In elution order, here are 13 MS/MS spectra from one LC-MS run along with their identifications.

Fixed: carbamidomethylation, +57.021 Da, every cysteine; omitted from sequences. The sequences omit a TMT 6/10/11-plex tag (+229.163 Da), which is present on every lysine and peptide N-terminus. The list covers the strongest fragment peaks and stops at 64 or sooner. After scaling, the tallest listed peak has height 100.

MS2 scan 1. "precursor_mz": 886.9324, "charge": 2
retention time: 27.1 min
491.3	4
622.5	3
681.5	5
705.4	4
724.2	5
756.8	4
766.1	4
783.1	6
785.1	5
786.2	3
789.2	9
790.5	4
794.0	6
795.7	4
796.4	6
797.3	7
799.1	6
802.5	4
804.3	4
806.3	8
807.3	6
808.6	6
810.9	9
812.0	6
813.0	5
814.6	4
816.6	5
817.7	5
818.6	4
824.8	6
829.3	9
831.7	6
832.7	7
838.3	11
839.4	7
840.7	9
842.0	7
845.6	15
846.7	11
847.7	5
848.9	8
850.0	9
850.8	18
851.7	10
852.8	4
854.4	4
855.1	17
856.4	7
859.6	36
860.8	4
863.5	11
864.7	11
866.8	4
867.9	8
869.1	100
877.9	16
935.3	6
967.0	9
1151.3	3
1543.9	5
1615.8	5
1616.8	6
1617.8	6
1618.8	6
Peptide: TCMSEETSNQK
Estimated confidence: 90%
Competing matches: none
Protein match: Vascular endothelial zinc finger 1 (VEZF1, Q14119)
Ions assigned: 491.3 is b2, 705.4 is y4, 789.2 is y5-17, 806.3 is y5, 838.3 is b5, 839.4 is b5+i, 877.9 is parent-18^2, 935.3 is y6

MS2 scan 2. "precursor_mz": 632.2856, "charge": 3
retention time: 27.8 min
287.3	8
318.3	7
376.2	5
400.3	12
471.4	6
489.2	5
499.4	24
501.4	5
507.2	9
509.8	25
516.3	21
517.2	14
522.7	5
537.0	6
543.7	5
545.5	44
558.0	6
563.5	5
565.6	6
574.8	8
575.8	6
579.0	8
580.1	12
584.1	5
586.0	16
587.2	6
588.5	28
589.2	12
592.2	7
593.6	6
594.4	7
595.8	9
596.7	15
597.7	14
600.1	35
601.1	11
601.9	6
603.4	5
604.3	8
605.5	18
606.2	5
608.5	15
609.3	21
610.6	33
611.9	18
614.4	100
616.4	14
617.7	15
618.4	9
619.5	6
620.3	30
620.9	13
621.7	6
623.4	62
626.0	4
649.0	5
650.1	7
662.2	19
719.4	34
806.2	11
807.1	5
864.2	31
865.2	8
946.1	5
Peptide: CVCTNPGASGPTCER
Estimated confidence: 99%
Competing matches: none
Protein match: Integrin beta-6 (ITGB6, P18564)
Ions assigned: 489.2 is b2, 509.8 is b7^2, 516.3 is y10^2, 545.5 is b8^2, 589.2 is b9^2, 608.5 is b10-18^2, 617.7 is b10^2, 623.4 is y12^2, 662.2 is y5, 719.4 is y6, 806.2 is y7, 807.1 is y7+i, 864.2 is b5, 865.2 is b5+i

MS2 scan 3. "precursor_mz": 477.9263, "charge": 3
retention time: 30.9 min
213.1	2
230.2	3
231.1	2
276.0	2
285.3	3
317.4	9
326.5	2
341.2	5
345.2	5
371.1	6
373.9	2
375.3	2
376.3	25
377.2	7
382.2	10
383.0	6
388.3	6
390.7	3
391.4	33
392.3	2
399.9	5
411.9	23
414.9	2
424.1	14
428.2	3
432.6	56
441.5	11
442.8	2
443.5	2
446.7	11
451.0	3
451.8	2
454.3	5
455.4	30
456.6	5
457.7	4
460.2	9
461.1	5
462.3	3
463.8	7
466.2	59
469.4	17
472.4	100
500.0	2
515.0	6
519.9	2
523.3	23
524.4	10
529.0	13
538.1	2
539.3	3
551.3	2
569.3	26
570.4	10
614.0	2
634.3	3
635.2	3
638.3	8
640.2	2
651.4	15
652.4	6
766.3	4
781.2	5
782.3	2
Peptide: DHSPDQFK
Estimated confidence: 99%
Competing matches: none
Protein match: Enoyl-[acyl-carrier-protein] reductase, mitochondrial (MECR, Q9BV79)
Ions assigned: 345.2 is b1, 376.3 is y1, 377.2 is y1+i, 382.2 is b5-18^2, 391.4 is b5^2, 432.6 is y5^2, 446.7 is b6-17^2 or b6-18^2, 454.3 is a2, 455.4 is b6^2, 523.3 is y2, 524.4 is y2+i, 529.0 is b7^2, 551.3 is b3-18, 569.3 is b3, 570.4 is b3+i, 651.4 is y3, 652.4 is y3+i, 781.2 is b5, 782.3 is b5+i

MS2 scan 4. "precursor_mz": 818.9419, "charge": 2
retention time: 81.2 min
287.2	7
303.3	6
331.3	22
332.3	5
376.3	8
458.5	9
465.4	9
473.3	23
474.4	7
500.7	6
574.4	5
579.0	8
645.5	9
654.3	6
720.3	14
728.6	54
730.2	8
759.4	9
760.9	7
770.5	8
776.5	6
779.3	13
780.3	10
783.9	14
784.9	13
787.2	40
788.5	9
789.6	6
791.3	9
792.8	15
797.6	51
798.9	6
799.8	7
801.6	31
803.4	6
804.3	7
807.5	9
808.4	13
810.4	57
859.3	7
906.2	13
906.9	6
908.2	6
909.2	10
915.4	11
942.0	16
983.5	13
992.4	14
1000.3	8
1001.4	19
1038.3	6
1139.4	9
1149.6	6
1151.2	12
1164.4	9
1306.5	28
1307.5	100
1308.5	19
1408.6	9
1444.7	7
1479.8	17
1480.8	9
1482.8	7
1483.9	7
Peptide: TPATEEAAYLVSR
Estimated confidence: 90%
Competing matches: none
Protein match: 5-phosphohydroxy-L-lysine phospho-lyase (PHYKPL, Q8IUZ5)
Ions assigned: 303.3 is a1, 331.3 is b1, 779.3 is y7, 908.2 is y8, 1000.3 is b8, 1306.5 is y12, 1444.7 is b12-18

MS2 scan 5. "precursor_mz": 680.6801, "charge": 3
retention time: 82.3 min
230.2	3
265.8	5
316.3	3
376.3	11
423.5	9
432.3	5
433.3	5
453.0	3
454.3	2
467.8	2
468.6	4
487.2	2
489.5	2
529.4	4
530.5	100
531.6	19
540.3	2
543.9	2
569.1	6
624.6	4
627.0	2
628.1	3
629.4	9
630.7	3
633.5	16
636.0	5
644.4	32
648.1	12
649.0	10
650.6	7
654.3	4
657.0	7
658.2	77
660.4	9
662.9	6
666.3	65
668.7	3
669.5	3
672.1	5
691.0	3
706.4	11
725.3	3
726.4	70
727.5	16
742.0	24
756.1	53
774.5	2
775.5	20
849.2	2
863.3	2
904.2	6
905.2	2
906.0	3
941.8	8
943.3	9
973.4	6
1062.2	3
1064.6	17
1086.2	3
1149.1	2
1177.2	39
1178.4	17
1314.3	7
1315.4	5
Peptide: WDEDECIHPVPGK
Estimated confidence: 99%
Competing matches: none
Protein match: Fibrillin-2 (FBN2, P35556)
Ions assigned: 265.8 is y3^2, 376.3 is y1, 432.3 is y6^2, 530.5 is y3, 531.6 is y3+i, 569.1 is y8^2, 629.4 is y4, 633.5 is y9^2, 658.2 is b8^2, 660.4 is b3, 691.0 is y10^2, 706.4 is b9^2, 726.4 is y5, 727.5 is y5+i, 756.1 is b10^2, 775.5 is b4, 1064.6 is b6

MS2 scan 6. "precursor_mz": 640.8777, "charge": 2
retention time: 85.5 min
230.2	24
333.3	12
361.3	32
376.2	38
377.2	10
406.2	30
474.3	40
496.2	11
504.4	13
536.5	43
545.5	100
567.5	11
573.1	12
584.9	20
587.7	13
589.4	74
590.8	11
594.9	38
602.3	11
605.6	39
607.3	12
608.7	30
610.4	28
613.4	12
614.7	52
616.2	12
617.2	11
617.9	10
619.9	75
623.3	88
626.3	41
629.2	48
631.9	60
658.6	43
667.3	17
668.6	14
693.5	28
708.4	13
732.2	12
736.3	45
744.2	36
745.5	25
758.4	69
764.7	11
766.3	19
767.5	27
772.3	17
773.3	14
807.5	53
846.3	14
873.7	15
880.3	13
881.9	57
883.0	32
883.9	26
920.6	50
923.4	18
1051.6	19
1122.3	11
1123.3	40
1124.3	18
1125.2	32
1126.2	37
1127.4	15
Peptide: MLALSCK
Estimated confidence: 99%
Competing matches: none
Protein match: WD repeat and HMG-box DNA-binding protein 1 (WDHD1, O75717)
Ions assigned: 333.3 is a1, 361.3 is b1, 376.2 is y1, 377.2 is y1+i, 474.3 is b2, 536.5 is y2, 545.5 is b3, 623.3 is y3, 631.9 is parent-18^2, 658.6 is b4, 736.3 is y4, 745.5 is b5, 807.5 is y5, 920.6 is y6

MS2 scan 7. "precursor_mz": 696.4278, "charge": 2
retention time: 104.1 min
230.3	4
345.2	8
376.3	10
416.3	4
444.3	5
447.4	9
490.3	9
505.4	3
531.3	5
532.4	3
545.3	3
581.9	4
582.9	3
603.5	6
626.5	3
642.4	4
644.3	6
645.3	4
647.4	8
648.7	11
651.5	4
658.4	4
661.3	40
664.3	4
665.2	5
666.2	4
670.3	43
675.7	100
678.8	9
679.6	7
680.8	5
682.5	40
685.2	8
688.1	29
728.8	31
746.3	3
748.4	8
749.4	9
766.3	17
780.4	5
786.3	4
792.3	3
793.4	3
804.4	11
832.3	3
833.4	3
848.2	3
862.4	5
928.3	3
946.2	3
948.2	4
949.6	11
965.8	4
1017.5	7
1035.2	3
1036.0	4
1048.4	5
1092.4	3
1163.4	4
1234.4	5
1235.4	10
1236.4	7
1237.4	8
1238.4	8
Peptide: DVSLTSLAK
Estimated confidence: 90%
Competing matches: none
Protein match: Gem-associated protein 4 (GEMIN4, P57678)
Ions assigned: 345.2 is b1, 376.3 is y1, 416.3 is a2, 444.3 is b2, 447.4 is y2, 531.3 is b3, 644.3 is b4, 647.4 is y4, 748.4 is y5, 804.4 is a6

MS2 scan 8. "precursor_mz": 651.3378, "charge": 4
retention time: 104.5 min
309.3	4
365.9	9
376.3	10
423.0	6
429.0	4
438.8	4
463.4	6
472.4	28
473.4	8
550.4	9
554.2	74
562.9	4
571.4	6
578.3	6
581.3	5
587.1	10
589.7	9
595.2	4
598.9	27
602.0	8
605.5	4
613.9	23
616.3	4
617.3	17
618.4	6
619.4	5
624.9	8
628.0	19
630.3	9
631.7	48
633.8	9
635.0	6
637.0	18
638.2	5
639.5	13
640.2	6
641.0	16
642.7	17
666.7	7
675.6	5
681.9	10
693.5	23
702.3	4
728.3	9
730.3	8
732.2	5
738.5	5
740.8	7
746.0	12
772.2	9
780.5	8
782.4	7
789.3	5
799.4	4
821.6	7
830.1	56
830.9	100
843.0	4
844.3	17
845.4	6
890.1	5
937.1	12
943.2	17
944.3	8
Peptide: QCVINVPSLCGMDHTEKR
Estimated confidence: 90%
Competing matches: none
Protein match: Protein kinase C alpha type (PRKCA, P17252)
Ions assigned: 554.2 is y12^3, 587.1 is y13^3, 602.0 is y8^2, 617.3 is b3, 618.4 is b3+i, 681.9 is y9^2, 730.3 is b4, 830.1 is y12^2, 844.3 is b5, 845.4 is b5+i, 937.1 is y14^2, 943.2 is b6, 944.3 is b6+i

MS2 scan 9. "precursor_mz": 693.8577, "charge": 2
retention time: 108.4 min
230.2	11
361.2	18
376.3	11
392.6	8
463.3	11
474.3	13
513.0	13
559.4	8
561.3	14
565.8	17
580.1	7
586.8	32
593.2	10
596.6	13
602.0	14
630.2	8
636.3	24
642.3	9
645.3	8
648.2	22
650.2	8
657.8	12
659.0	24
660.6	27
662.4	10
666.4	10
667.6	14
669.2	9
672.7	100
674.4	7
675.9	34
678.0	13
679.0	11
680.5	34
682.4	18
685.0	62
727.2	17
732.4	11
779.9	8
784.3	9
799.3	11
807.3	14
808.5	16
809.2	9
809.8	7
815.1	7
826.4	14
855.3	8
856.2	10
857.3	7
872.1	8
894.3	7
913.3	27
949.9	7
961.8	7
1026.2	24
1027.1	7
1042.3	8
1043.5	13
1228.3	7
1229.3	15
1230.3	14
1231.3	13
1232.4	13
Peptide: MLSVFSTCGR
Estimated confidence: 99%
Competing matches: none
Protein match: Protein HIRA (HIRA, P54198)
Ions assigned: 361.2 is b1, 474.3 is b2, 561.3 is b3, 580.1 is y5, 642.3 is b4-18, 685.0 is parent-18^2, 727.2 is y6, 807.3 is b5, 826.4 is y7, 894.3 is b6, 913.3 is y8, 1026.2 is y9, 1027.1 is y9+i

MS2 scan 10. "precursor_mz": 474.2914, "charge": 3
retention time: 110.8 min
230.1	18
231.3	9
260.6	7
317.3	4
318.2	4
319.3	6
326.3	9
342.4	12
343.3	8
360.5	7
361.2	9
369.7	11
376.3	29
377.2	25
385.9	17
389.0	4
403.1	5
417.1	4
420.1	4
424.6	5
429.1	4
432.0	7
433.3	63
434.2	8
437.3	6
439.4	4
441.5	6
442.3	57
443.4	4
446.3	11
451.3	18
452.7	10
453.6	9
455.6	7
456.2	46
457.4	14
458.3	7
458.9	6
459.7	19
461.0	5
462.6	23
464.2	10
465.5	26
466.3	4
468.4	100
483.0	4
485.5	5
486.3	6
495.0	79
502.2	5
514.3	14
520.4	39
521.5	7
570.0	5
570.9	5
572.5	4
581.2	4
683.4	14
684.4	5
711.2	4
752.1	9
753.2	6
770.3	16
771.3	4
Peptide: IQVLSMSGK
Estimated confidence: 99%
Competing matches: none
Protein match: Mitochondrial ornithine transporter 1 (SLC25A15, Q9Y619)
Ions assigned: 326.3 is y4^2, 342.4 is b4^2, 369.7 is y5^2, 376.3 is y1, 385.9 is b5^2, 433.3 is y2, 434.2 is y2+i, 442.3 is b6-18^2, 451.3 is b6^2, 468.4 is parent-18^3, 495.0 is b7^2, 514.3 is b8-18^2, 520.4 is y3, 521.5 is y3+i, 683.4 is b4, 684.4 is b4+i

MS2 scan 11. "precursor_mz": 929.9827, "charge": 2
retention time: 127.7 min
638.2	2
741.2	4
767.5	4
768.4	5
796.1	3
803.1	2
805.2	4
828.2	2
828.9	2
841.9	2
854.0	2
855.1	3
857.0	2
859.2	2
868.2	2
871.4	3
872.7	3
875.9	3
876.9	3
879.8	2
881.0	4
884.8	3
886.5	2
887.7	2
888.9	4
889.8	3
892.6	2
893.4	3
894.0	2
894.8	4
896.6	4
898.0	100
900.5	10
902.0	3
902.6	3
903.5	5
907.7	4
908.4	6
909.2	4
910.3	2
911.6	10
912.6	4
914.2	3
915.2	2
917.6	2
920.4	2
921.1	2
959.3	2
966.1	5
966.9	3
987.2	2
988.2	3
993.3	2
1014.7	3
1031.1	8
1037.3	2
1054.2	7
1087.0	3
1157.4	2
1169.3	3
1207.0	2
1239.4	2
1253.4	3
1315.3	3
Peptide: M(ox)VTLDSIYFQPGSR
Estimated confidence: 90%
Competing matches: none
Protein match: FRAS1-related extracellular matrix protein 2 (FREM2, Q5SZK8)
Ions assigned: 892.6 is b6

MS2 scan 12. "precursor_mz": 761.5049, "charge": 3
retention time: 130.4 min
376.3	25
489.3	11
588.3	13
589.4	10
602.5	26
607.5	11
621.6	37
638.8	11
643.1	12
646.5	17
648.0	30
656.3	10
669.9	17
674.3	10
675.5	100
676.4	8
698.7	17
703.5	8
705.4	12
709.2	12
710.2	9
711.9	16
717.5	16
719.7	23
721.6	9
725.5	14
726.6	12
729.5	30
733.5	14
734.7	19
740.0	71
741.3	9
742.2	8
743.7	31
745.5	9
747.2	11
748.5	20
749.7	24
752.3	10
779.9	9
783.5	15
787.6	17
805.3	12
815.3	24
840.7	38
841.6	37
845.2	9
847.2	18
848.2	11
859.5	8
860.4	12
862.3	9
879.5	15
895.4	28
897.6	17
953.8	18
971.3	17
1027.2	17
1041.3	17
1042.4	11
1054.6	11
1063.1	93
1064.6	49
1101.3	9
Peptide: SKLPKPVQDLIK
Estimated confidence: 99%
Competing matches: none
Protein match: Poly [ADP-ribose] polymerase 1 (PARP1, P09874)
Ions assigned: 376.3 is y1, 489.3 is y2, 602.5 is y3, 621.6 is b5^2, 646.5 is a2, 669.9 is b6^2, 717.5 is y4, 719.7 is b7^2, 748.5 is y9^2, 783.5 is b8^2, 787.6 is b3, 805.3 is y10^2, 897.6 is b10^2

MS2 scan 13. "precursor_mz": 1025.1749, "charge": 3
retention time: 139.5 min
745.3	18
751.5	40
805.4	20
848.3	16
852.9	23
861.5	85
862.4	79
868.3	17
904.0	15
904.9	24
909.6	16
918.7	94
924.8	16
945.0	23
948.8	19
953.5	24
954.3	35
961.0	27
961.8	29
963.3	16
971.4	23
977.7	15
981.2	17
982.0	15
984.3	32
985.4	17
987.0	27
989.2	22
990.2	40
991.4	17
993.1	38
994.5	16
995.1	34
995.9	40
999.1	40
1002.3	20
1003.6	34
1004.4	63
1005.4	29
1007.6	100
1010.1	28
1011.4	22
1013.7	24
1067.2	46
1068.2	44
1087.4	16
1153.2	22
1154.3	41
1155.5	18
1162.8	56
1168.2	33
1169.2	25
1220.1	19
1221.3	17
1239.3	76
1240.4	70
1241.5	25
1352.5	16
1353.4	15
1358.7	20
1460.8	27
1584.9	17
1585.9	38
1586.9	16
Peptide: EIYGINFSPNGYHIATGSGDNTCK
Estimated confidence: 90%
Competing matches: none
Protein match: U4/U6 small nuclear ribonucleoprotein Prp4 (PRPF4, O43172)
Ions assigned: 745.3 is y12^2, 805.4 is b5, 861.5 is b13^2, 953.5 is b15^2, 961.0 is y16^2, 1003.6 is b16^2, 1004.4 is y17^2, 1010.1 is y7, 1067.2 is y8, 1168.2 is y9, 1169.2 is y9+i, 1220.1 is y21^2, 1239.3 is y10, 1240.4 is y10+i, 1352.5 is y11, 1353.4 is y11+i

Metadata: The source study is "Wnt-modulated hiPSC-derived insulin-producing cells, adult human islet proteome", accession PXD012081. Source species: Homo sapiens. Enzyme used for proteolysis: trypsin. Tandem mass spectra were obtained on Orbitrap Fusion by means of CID fragmentation. Low-resolution MS/MS; allow 0.5 m/z on fragment masses.